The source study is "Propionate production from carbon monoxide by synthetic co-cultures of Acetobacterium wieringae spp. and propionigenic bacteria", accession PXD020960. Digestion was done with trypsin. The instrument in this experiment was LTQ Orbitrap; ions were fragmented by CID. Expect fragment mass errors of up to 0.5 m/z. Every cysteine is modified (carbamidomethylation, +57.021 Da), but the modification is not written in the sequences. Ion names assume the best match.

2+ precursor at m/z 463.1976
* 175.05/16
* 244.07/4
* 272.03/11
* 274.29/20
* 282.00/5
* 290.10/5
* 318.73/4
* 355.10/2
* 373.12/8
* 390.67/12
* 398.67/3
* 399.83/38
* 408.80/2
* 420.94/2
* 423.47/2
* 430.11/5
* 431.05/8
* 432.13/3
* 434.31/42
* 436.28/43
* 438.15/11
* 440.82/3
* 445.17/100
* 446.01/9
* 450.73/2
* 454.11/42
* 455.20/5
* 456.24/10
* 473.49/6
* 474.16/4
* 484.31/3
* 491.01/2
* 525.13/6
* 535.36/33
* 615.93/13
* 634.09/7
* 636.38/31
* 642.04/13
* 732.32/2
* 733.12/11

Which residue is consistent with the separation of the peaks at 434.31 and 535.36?
The residue mass of threonine (T) is 101.05, which matches the gap of 101.05.

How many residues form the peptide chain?
7 residues in total.

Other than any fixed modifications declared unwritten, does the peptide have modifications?
The answer is no.

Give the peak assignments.
175.05: y1; 272.03: b2-H2O; 274.29: y2; 290.10: b2; 318.73: y5^2+; 373.12: b3-H2O; 398.67: y6^2+; 434.31: y3; 454.11: p-H2O^2+; 474.16: b4-H2O; 535.36: y4; 636.38: y5

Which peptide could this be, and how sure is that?
ECTTCVR (prob. 99%)